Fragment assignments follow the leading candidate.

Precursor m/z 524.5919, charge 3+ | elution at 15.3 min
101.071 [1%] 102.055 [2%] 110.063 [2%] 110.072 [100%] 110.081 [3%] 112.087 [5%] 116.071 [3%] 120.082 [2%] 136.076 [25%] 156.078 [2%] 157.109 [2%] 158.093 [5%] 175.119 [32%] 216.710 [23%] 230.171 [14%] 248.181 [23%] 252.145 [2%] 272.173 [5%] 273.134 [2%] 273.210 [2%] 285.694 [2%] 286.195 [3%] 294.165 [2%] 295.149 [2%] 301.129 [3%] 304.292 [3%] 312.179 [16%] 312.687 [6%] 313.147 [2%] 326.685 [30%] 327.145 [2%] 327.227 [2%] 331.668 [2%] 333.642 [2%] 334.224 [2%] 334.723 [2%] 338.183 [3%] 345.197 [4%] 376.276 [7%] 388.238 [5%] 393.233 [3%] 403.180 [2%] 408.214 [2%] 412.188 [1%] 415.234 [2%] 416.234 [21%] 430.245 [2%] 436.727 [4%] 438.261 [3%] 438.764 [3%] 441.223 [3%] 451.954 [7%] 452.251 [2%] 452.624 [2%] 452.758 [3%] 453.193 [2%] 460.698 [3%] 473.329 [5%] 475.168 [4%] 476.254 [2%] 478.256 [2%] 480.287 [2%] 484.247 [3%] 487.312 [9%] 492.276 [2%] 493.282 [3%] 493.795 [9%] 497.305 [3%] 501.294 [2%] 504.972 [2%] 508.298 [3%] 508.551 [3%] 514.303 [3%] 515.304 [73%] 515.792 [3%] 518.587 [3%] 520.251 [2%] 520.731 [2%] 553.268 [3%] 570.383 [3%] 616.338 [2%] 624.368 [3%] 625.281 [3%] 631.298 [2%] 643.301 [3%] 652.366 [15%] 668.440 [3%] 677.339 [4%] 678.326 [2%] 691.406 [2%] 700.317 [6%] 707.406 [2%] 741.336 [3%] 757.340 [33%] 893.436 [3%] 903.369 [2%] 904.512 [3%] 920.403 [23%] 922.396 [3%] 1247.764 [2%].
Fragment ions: immonium H at 110.072; b3 at 515.304; y6 at 757.340; y1 at 175.119; b4++ at 326.685; immonium Y at 136.076; y7 at 920.403; b2 at 416.234; y2 at 312.179; b4 at 652.366; intact tag at 230.171; a3 at 487.312; y5 at 700.317; y1-NH3 at 158.093; immonium R-NH3 at 112.087; a2 at 388.238; b1 at 345.197; b6++ at 436.727; a4 at 624.368; y3 at 441.223; parent-H2O+++ at 518.587; y4-H2O at 625.281; int(HY) at 301.129; y4 at 643.301; y2-NH3 at 295.149; y4-H2O++ at 313.147; y7-NH3 at 903.369; immonium E at 102.055; y1-H2O at 157.109; b5++ at 408.214; int(HY-CO) at 273.134; y2-H2O at 294.165
Best candidate: [TMT6plex]-DAVHYGGW[Oxidation]EHR
Chance of being right: 0.90
Mods: a TMT 6/10/11-plex tag on the N-terminus and oxidation on W8; Share of listed intensity explained: 67%; Bonds covered: 10 of 10; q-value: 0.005

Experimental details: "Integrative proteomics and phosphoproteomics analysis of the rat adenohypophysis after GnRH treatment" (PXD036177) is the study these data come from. Sample organism: Rattus norvegicus. Recorded for this sample: material: adenohypophysis; multiplexed conditions: negative control and GnRH (gonadorelin) treated. Cleaved with trypsin. Note that the data were acquired on Q Exactive HF with HCD fragmentation.